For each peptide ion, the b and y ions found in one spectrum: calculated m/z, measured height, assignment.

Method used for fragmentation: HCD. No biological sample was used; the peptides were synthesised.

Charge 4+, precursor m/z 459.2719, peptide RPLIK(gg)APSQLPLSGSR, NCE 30
175.119=0.06 y1
203.606=0.03 y4^2+
254.161=0.08 b2
262.151=0.04 y2
308.674=0.33 y6^2+
319.172=0.17 y3
361.737=0.05 b5^2+
367.245=0.16 b3
397.256=0.08 b6^2+
406.204=0.93 y4
445.782=0.04 b7^2+
480.329=0.27 b4
489.298=0.10 b8^2+
519.289=0.30 y5
521.288=0.05 y10^2+
553.327=0.39 b9^2+
556.807=0.02 y11^2+
609.870=0.36 b10^2+
616.341=1.00 y6
658.396=0.06 b11^2+
722.467=0.06 b5
729.425=0.05 y7
793.504=0.14 b6
944.516=0.04 y9
977.589=0.03 b8
1041.569=0.03 y10

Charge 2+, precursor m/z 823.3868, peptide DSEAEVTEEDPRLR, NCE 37
175.119=0.09 y1
203.066=0.08 b2
288.203=0.04 y2
332.109=0.18 b3
403.146=0.16 b4
508.262=0.03 y8^2+
532.189=0.14 b5
541.357=1.00 y4
557.796=0.05 y9^2+
622.318=0.03 y10^2+
631.257=0.03 b6
656.384=0.03 y5
657.836=0.04 y11^2+
722.357=0.01 y12^2+
732.305=0.01 b7
765.873=0.08 y13^2+
785.426=0.02 y6
914.469=0.02 y7
1015.517=0.06 y8
1114.585=0.03 y9
1243.628=0.02 y10
1314.665=0.01 y11

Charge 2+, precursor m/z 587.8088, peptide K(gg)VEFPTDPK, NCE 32
147.113=0.15 y1
244.166=1.00 y2
342.214=0.07 b2
359.193=0.03 y3
460.240=0.02 y4
471.256=0.13 b3
557.293=0.25 y5
618.325=0.14 b4
704.361=0.14 y6
816.425=0.02 b6
833.404=0.30 y7
931.452=0.14 b7
932.472=0.13 y8

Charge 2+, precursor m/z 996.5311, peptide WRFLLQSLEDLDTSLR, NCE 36
175.119=0.42 y1
288.203=0.02 y2
343.188=0.14 b2
375.235=0.06 y3
476.283=1.00 y4
490.256=0.02 b3
591.310=0.03 y5
603.340=0.07 b4
704.394=0.52 y6
716.424=0.10 b5
819.421=0.15 y7
844.483=0.14 b6
903.491=0.07 y15^2+
931.515=0.06 b7
948.463=0.06 y8
1044.599=0.08 b8
1061.547=0.09 y9
1148.579=0.17 y10
1173.641=0.11 b9
1276.638=0.11 y11
1288.668=0.46 b10
1389.722=0.12 y12
1401.753=0.02 b11
1502.806=0.03 y13
1516.779=0.29 b12
1649.875=0.08 y14

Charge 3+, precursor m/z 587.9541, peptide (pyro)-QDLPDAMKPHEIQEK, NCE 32
147.113=0.35 y1
227.066=0.08 b2
276.155=0.18 y2
340.150=0.05 b3
392.203=0.05 y6^2+
404.214=0.15 y3
440.730=0.20 y7^2+
504.777=0.23 y8^2+
517.298=0.18 y4
552.230=0.08 b5
570.298=0.18 y9^2+
605.816=0.63 y10^2+
623.282=0.05 b11^2+
646.341=0.18 y5
663.330=1.00 y11^2+
711.856=0.95 y12^2+
783.400=0.12 y6
880.452=0.93 y7
1008.547=0.08 y8
1139.588=0.03 y9
1210.625=0.03 y10